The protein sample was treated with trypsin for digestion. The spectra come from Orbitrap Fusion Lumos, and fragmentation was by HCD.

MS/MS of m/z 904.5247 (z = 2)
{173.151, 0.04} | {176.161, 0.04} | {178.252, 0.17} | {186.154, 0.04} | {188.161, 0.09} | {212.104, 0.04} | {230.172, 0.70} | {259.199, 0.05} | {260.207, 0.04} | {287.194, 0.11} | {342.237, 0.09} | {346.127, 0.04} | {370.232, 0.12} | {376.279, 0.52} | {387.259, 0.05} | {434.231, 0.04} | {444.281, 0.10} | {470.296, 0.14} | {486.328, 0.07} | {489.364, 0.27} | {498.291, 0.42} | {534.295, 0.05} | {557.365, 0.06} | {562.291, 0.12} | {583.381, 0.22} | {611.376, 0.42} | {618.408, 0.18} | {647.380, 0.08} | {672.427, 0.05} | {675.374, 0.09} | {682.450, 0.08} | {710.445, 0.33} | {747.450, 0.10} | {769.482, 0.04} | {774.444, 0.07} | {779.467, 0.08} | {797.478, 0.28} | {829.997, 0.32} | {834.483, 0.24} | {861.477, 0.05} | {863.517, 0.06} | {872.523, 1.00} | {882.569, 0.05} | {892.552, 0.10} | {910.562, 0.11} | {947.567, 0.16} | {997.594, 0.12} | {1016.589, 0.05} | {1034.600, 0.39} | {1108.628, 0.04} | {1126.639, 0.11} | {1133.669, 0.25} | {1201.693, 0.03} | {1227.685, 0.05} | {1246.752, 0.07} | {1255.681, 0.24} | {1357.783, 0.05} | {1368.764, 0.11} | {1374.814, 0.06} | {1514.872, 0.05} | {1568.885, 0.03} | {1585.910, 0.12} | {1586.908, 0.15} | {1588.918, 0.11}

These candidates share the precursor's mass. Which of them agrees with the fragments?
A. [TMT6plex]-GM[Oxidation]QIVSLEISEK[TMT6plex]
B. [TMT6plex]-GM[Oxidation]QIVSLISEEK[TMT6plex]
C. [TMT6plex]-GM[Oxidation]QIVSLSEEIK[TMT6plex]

[TMT6plex]-GM[Oxidation]QIVSLSEEIK[TMT6plex], option C. Matches among the b and y ions: 13 for A, 13 for B and 16 for C.

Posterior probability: 99%
Fragment annotation: 230.172 -> whole tag | 259.199 -> a(1)+ | 287.194 -> b(1)+ | 346.127 -> internal SEE | 370.232 -> b(2)-CH4SO+ | 376.279 -> y(1)+ | 434.231 -> b(2)+ | 489.364 -> y(2)+ | 498.291 -> b(3)-CH4SO+ | 534.295 -> a(3)+ | 562.291 -> b(3)+ | 611.376 -> b(4)-CH4SO+ | 618.408 -> y(3)+ | 647.380 -> a(4)+ | 675.374 -> b(4)+ | 710.445 -> b(5)-CH4SO+ | 747.450 -> y(4)+ | 774.444 -> b(5)+ | 797.478 -> b(6)-CH4SO+ | 834.483 -> y(5)+ | 861.477 -> b(6)+ | 872.523 -> precursor-CH4SO++ | 910.562 -> b(7)-CH4SO+ | 947.567 -> y(6)+ | 997.594 -> b(8)-CH4SO+ | 1016.589 -> y(7)-H2O+ | 1034.600 -> y(7)+ | 1126.639 -> b(9)-CH4SO+ | 1133.669 -> y(8)+ | 1246.752 -> y(9)+ | 1255.681 -> b(10)-CH4SO+ | 1357.783 -> y(10)-NH3+ | 1368.764 -> b(11)-CH4SO+ | 1374.814 -> y(10)+